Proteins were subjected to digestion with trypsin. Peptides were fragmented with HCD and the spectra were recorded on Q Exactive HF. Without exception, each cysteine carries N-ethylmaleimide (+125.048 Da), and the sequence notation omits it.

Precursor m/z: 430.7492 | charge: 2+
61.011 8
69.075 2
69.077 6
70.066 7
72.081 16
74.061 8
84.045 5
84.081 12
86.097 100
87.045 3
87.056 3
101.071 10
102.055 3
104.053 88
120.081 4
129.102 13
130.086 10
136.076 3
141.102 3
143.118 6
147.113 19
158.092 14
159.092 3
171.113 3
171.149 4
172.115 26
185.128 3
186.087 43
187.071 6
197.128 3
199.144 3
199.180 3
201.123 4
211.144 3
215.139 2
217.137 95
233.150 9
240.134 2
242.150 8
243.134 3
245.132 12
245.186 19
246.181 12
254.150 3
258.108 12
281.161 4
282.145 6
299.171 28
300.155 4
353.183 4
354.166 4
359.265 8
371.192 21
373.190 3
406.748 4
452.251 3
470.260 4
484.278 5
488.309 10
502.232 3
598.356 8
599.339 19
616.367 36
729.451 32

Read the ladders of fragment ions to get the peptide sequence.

At charge 2+, a precursor m/z of 430.7492 gives a neutral mass of 859.484 Da.

The y ladder begins at 19.018 (water plus a proton) and is read from the C-terminus:
y1 147.113: +128.095 = K
y2 246.181: +99.068 = V
y3 359.265: +113.084 = L/I
y4 488.309: +129.044 = E
y5 616.367: +128.058 = Q
y6 729.451: +113.084 = L/I
Last y -> MH+ (whole peptide): 131.04 = M

For the b series, read from the N-terminus and start from a proton (1.007):
b2 245.132: +244.125 = maybe F + P, or L/I + M; order not shown
b3 373.190: +128.058 = Q
b4 502.232: +129.042 = E
MH+ - H2O - last b ion: 340.25 = unidentified residues

This spectrum was matched to MLQEIVK, which has a computed mass of 859.484 Da. The steps do not tell L from I, so the letters chosen there are not shown by the ladders.

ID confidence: 0.99
Explained peaks: imm(V) 72.081; imm(E-H2O) 84.045; imm(K-NH3) 84.081; imm(L/I) 86.097; imm(Q) 101.071; imm(E) 102.055; imm(M) 104.053; y1-H2O+ 129.102; y1-NH3+ 130.086; y1+ 147.113; int EI-CO 215.139; a2+ 217.137; int LQ 242.150; int EI 243.134; b2+ 245.132; y2+ 246.181; int QE 258.108; int LQE-H2O 353.183; y3+ 359.265; int LQE 371.192; b3+ 373.190; int QEIV 470.260; int LQEI 484.278; y4+ 488.309; b4+ 502.232; y5-H2O+ 598.356; y5-NH3+ 599.339; y5+ 616.367; y6+ 729.451